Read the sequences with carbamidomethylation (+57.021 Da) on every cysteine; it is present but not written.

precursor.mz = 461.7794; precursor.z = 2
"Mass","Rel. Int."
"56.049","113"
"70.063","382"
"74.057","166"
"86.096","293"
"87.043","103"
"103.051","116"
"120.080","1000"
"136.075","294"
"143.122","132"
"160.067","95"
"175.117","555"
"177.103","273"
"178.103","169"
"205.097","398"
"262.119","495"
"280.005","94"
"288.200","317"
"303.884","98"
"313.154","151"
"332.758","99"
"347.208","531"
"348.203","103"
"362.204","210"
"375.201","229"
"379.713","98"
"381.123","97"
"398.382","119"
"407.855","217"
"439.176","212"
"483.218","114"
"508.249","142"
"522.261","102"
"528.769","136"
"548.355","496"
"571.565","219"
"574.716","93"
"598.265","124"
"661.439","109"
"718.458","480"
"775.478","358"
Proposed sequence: FGGIFLLR
Match probability: 0.99
Alternatives: none found
Formula: C46H71N11O9
Mass error: +0.7 ppm
Share of listed intensity explained: 59%
Backbone bonds with an ion: 7 of 7
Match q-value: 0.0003
Protein match: Trans-cinnamate 4-monooxygenase (C4H, A0A068C5K8)
Position in protein: 65-72
Residues the ladder does not order: none
Assignments: 120.080 -> imm(F), 175.117 -> y1, 347.208 -> a4, 548.355 -> y4, 262.119 -> b3, 718.458 -> y6, 205.097 -> b2, 775.478 -> y7, 288.200 -> y2, 86.096 -> imm(L/I), 177.103 -> a2, 375.201 -> b4, 661.439 -> y5, 522.261 -> b5

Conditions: Derived from Morus alba. Conditions of this sample: material: suspension culture cells; extract: total protein, phenol extraction, tryptic digest. Peptides were generated by digestion with trypsin. Run on 6550 iFunnel Q-TOF LC/MS, fragmented with CID.